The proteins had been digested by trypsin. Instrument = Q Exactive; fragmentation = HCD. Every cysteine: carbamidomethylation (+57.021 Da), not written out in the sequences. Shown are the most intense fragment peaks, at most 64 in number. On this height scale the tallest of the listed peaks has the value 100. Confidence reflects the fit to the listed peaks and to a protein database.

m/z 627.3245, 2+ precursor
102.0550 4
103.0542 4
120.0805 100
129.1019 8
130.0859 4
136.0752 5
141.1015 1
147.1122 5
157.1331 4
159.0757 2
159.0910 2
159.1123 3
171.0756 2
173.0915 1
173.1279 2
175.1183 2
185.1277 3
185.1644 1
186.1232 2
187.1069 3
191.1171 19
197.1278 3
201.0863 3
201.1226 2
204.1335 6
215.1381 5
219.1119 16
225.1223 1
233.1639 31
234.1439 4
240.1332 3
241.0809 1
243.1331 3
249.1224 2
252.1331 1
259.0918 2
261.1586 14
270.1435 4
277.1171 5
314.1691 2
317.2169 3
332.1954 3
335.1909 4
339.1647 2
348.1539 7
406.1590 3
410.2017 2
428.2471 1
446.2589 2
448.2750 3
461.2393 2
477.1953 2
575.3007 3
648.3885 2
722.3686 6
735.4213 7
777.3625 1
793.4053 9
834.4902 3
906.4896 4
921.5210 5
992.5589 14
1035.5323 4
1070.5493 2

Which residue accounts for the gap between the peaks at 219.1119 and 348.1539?
The gap is 129.0420, which matches glutamate (E), residue mass 129.0426.

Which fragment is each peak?
147.1122 y1 +K; 204.1335 y2 +G; 317.2169 y3 +I; 446.2589 y4 +E; 575.3007 y5 +E; 722.3686 y6 +F; 793.4053 y7 +A; 906.4896 y8 +L; 1035.5323 y9 +E; 219.1119 b2 +FA; 348.1539 b3 +E; 461.2393 b4 +L; 129.1019 y1-H2O; 130.0859 y1-NH3; 186.1232 y2-H2O; 187.1069 y2-NH3; 428.2471 y4-H2O; 191.1171 a2; 157.1331 internal LA-CO; 173.0915 internal AE-CO; 185.1277 internal LA; 201.0863 internal AE; 215.1381 internal EL-CO; 225.1223 internal EL-H2O; 241.0809 internal EE-H2O; 243.1331 internal EL; 249.1224 internal FE-CO; 259.0918 internal EE; 277.1171 internal FE; 314.1691 internal AEL; 406.1590 internal FEE; 477.1953 internal AFEE; 102.0550 imm. E; 120.0805 imm. F

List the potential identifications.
{"FAELAFEEIGK": 0.99}
Likely also present: FLASVSTVLTSK, charge 2, m/z 626.86; its peaks: 234.1439 y2; 261.1586 b2; 332.1954 b3; 335.1909 y3; 448.2750 y4; 648.3885 y6; 735.4213 y7; 834.4902 y8; 921.5210 y9; 992.5589 y10